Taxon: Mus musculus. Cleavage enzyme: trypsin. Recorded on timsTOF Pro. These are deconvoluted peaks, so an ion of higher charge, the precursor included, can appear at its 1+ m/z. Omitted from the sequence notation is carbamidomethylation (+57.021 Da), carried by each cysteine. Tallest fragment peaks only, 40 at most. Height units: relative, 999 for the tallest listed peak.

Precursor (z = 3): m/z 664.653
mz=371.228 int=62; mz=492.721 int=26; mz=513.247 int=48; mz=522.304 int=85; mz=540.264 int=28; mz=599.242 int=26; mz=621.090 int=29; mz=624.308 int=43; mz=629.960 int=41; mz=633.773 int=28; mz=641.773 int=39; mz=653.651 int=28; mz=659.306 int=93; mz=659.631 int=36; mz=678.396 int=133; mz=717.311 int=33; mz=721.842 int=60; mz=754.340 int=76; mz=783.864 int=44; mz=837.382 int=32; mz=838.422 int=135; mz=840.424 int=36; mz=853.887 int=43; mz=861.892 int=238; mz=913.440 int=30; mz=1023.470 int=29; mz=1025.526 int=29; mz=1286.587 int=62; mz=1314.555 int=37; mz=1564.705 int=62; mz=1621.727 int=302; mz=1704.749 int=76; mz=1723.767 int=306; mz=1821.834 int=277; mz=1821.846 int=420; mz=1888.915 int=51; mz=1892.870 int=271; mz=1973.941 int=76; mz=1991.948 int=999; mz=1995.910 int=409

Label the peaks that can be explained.
y4 = 522.304, y6 +GV = 678.396, y7 +C = 838.422, y13^2 = 754.340, y14 +G = 1564.705, y15 +G = 1621.727, y16^2 +T = 861.892, y17 +V = 1821.834, y18 +A = 1892.870, b4 = 371.228, b11 = 1023.470, b13 +MC = 1314.555, y16-H2O = 1704.749, precursor = 1991.948

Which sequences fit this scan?
1. VAVTGGTHGNEMCGVYLAR, probability 0.99